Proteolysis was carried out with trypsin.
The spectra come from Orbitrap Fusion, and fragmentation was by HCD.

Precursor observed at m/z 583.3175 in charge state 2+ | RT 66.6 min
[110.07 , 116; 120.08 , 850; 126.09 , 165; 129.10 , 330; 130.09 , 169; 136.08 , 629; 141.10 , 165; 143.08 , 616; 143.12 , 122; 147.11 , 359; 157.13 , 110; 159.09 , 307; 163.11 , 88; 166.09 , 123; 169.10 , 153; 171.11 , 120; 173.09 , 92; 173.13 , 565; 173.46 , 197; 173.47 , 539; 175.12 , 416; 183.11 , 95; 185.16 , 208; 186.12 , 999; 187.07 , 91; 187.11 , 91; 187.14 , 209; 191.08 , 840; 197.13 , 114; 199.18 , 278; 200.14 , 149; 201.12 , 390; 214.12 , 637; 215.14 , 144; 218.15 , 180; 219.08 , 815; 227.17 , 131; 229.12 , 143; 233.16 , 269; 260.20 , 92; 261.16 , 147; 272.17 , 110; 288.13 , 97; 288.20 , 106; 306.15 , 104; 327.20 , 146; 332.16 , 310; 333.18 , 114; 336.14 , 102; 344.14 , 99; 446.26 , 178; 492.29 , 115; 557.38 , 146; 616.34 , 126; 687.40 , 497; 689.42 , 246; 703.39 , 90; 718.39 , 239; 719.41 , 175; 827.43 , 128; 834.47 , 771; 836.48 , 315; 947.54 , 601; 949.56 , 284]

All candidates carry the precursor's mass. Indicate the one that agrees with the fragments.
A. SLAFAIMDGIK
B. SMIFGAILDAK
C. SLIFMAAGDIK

Which one? B, SMIFGAILDAK. The b and y ion matches total 3 for A, 8 for B and 3 for C.

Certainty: 99%
Annotation:
| m/z | ion |
|---|---|
| 120.08 | imm. F |
| 129.10 | y1-H2O |
| 130.09 | y1-NH3 |
| 147.11 | y1 |
| 191.08 | a2 |
| 200.14 | y2-H2O |
| 201.12 | y2-NH3 |
| 218.15 | y2 |
| 219.08 | b2 |
| 332.16 | b3 |
| 333.18 | y3 |
| 446.26 | y4 |
| 687.40 | y7 |
| 834.47 | y8 |